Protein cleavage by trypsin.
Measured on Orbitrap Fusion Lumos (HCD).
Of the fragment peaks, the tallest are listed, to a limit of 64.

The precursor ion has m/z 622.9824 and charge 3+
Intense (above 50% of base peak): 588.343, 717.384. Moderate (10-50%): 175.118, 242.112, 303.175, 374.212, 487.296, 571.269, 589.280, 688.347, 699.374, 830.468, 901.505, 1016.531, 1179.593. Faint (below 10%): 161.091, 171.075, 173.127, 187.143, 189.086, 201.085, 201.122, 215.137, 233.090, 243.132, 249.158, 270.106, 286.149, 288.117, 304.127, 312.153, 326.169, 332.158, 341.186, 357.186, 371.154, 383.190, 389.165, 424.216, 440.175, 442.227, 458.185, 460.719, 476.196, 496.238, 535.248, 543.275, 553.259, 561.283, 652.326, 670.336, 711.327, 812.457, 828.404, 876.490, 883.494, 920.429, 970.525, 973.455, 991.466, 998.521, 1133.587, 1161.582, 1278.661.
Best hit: STAESIVYS[Formyl]ALETLAQR, fairly high, 90%
Calculated monoisotopic mass: 1865.9371 Da
Error: -6.3 ppm
Order not shown by the fragments: S1-T2, A3-E4
Identified fragments:
m/z 161.091: a2
m/z 171.075: b2-H2O
m/z 173.127: internal-SI-CO
m/z 175.118: y1
m/z 187.143: internal-TL-CO
m/z 189.086: b2
m/z 201.085: internal-AE
m/z 201.122: internal-SI
m/z 215.137: internal-TL
m/z 242.112: b3-H2O
m/z 243.132: internal-LE
m/z 270.106: internal-AES-H2O
m/z 286.149: y2-NH3
m/z 288.117: internal-AES
m/z 303.175: y2
m/z 357.186: y3-NH3
m/z 371.154: b4-H2O
m/z 374.212: y3
m/z 389.165: b4
m/z 458.185: b5-H2O
m/z 476.196: b5
m/z 487.296: y4
m/z 561.283: a6
m/z 571.269: b6-H2O
m/z 588.343: y5
m/z 589.280: b6
m/z 670.336: b7-H2O
m/z 688.347: b7
m/z 699.374: y6-H2O
m/z 717.384: y6
m/z 812.457: y7-H2O
m/z 830.468: y7
m/z 883.494: y8-H2O
m/z 901.505: y8
m/z 998.521: y9-H2O
m/z 1016.531: y9
m/z 1161.582: y10-H2O
m/z 1179.593: y10
m/z 1278.661: y11